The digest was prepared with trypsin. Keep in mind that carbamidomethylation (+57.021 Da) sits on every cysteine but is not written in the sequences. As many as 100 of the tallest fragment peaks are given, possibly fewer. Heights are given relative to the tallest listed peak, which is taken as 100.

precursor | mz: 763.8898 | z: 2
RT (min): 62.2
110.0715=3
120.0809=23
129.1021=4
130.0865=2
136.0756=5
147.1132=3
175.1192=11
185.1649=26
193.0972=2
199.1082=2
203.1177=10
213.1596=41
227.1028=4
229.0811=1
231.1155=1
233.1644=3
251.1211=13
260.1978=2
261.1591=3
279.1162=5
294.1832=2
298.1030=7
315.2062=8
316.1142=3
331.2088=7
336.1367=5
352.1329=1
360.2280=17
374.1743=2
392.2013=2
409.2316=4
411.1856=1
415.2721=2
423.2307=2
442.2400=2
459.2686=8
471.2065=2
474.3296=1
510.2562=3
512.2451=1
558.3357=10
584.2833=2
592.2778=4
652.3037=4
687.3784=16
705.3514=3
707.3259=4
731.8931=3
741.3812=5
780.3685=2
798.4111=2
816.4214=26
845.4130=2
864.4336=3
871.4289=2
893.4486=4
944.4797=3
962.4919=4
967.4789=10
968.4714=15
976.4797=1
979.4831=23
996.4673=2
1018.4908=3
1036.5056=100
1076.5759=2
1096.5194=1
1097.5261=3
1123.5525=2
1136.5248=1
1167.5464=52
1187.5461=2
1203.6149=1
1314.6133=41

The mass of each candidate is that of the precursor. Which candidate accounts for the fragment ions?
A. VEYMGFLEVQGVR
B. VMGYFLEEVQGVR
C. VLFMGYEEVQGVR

The answer is C. The number of matched b and y ions is 5 for A, 8 for B and 12 for C.

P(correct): 99%
Peak annotations: 175.1192 y(1), 331.2088 y(3), 459.2686 y(4), 558.3357 y(5), 687.3784 y(6), 816.4214 y(7), 979.4831 y(8), 1036.5056 y(9), 1167.5464 y(10), 1314.6133 y(11), 213.1596 b(2), 360.2280 b(3), 442.2400 y(4)-NH3, 798.4111 y(7)-H2O, 1018.4908 y(9)-H2O, 705.3514 y(12)-H2O²⁺, 185.1649 a(2), 233.1644 internal LF-CO, 251.1211 internal FM-CO, 261.1591 internal LF, 279.1162 internal FM, 336.1367 internal FMG, 352.1329 internal MGY, 392.2013 internal LFM, 120.0809 immonium F, 136.0756 immonium Y